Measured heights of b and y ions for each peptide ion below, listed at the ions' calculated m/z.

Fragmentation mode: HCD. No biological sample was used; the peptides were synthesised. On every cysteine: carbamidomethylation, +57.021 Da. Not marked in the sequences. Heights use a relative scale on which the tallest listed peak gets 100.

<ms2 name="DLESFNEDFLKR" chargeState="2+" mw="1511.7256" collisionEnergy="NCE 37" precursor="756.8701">
<ions>
<peak mz="175.119" y="63" annotation="y1"/>
<peak mz="229.118" y="100" annotation="b2"/>
<peak mz="303.214" y="18" annotation="y2"/>
<peak mz="358.161" y="25" annotation="b3"/>
<peak mz="404.222" y="1" annotation="y6^2+"/>
<peak mz="416.298" y="15" annotation="y3"/>
<peak mz="445.193" y="7" annotation="b4"/>
<peak mz="461.243" y="6" annotation="y7^2+"/>
<peak mz="534.777" y="5" annotation="y8^2+"/>
<peak mz="563.366" y="69" annotation="y4"/>
<peak mz="578.293" y="6" annotation="y9^2+"/>
<peak mz="592.261" y="1" annotation="b5"/>
<peak mz="642.815" y="2" annotation="y10^2+"/>
<peak mz="678.393" y="33" annotation="y5"/>
<peak mz="699.357" y="1" annotation="y11^2+"/>
<peak mz="706.304" y="1" annotation="b6"/>
<peak mz="807.436" y="24" annotation="y6"/>
<peak mz="835.347" y="1" annotation="b7"/>
<peak mz="921.479" y="52" annotation="y7"/>
<peak mz="1068.547" y="28" annotation="y8"/>
<peak mz="1155.579" y="49" annotation="y9"/>
<peak mz="1284.622" y="19" annotation="y10"/>
</ions>
</ms2>

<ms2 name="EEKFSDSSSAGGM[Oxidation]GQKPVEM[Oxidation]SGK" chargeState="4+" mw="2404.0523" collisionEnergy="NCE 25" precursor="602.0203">
<ions>
<peak mz="204.134" y="1" annotation="y2"/>
<peak mz="259.092" y="1" annotation="b2"/>
<peak mz="291.166" y="1" annotation="y3"/>
<peak mz="368.661" y="1" annotation="b6^2+"/>
<peak mz="382.186" y="2" annotation="y7^2+"/>
<peak mz="387.187" y="1" annotation="b3"/>
<peak mz="408.530" y="1" annotation="y11^3+"/>
<peak mz="412.177" y="2" annotation="b7^2+"/>
<peak mz="427.537" y="1" annotation="y12^3+"/>
<peak mz="446.234" y="1" annotation="y8^2+"/>
<peak mz="446.544" y="5" annotation="y13^3+"/>
<peak mz="455.693" y="3" annotation="b8^2+"/>
<peak mz="470.223" y="14" annotation="y14^3+"/>
<peak mz="499.234" y="14" annotation="y15^3+"/>
<peak mz="528.245" y="4" annotation="y16^3+"/>
<peak mz="534.256" y="1" annotation="b4"/>
<peak mz="534.728" y="1" annotation="b10^2+"/>
<peak mz="538.774" y="5" annotation="y10^2+"/>
<peak mz="557.255" y="1" annotation="y17^3+"/>
<peak mz="563.238" y="1" annotation="b11^2+"/>
<peak mz="567.244" y="1" annotation="y5"/>
<peak mz="612.292" y="4" annotation="y11^2+"/>
<peak mz="621.288" y="1" annotation="b5"/>
<peak mz="640.802" y="14" annotation="y12^2+"/>
<peak mz="669.313" y="100" annotation="y13^2+"/>
<peak mz="704.832" y="52" annotation="y14^2+"/>
<peak mz="736.315" y="3" annotation="b6"/>
<peak mz="748.348" y="40" annotation="y15^2+"/>
<peak mz="763.365" y="5" annotation="y7"/>
<peak mz="791.864" y="8" annotation="y16^2+"/>
<peak mz="823.347" y="4" annotation="b7"/>
<peak mz="835.380" y="1" annotation="y17^2+"/>
<peak mz="891.460" y="1" annotation="y8"/>
<peak mz="910.379" y="3" annotation="b8"/>
<peak mz="997.411" y="2" annotation="b9"/>
</ions>
</ms2>

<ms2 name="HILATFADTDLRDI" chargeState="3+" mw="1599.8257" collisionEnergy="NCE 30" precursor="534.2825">
<ions>
<peak mz="132.102" y="36" annotation="y1"/>
<peak mz="251.150" y="43" annotation="b2"/>
<peak mz="364.234" y="21" annotation="b3"/>
<peak mz="366.698" y="7" annotation="y6^2+"/>
<peak mz="403.230" y="38" annotation="y3"/>
<peak mz="435.271" y="31" annotation="b4"/>
<peak mz="516.314" y="97" annotation="y4"/>
<peak mz="536.319" y="69" annotation="b5"/>
<peak mz="631.341" y="81" annotation="y5"/>
<peak mz="683.388" y="84" annotation="b6"/>
<peak mz="732.389" y="66" annotation="y6"/>
<peak mz="732.391" y="66" annotation="y13^2+"/>
<peak mz="754.425" y="24" annotation="b7"/>
<peak mz="847.416" y="100" annotation="y7"/>
<peak mz="869.452" y="14" annotation="b8"/>
<peak mz="918.453" y="36" annotation="y8"/>
</ions>
</ms2>

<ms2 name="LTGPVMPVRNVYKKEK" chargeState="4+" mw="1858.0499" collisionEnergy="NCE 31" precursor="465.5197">
<ions>
<peak mz="147.113" y="9" annotation="y1"/>
<peak mz="215.139" y="20" annotation="b2"/>
<peak mz="272.160" y="1" annotation="b3"/>
<peak mz="276.155" y="13" annotation="y2"/>
<peak mz="348.208" y="1" annotation="y5^2+"/>
<peak mz="369.213" y="1" annotation="b4"/>
<peak mz="404.250" y="11" annotation="y3"/>
<peak mz="420.919" y="5" annotation="y10^3+"/>
<peak mz="464.599" y="4" annotation="y11^3+"/>
<peak mz="468.282" y="2" annotation="b5"/>
<peak mz="497.622" y="1" annotation="y12^3+"/>
<peak mz="529.973" y="52" annotation="y13^3+"/>
<peak mz="532.345" y="4" annotation="y4"/>
<peak mz="532.814" y="1" annotation="y8^2+"/>
<peak mz="548.980" y="16" annotation="y14^3+"/>
<peak mz="571.655" y="2" annotation="b15^3+"/>
<peak mz="582.348" y="3" annotation="y9^2+"/>
<peak mz="582.663" y="2" annotation="y15^3+"/>
<peak mz="630.875" y="100" annotation="y10^2+"/>
<peak mz="695.409" y="3" annotation="y5"/>
<peak mz="696.395" y="72" annotation="y11^2+"/>
<peak mz="745.929" y="39" annotation="y12^2+"/>
<peak mz="794.456" y="11" annotation="y13^2+"/>
<peak mz="822.966" y="5" annotation="y14^2+"/>
<peak mz="908.520" y="1" annotation="y7"/>
<peak mz="1260.742" y="1" annotation="y10"/>
</ions>
</ms2>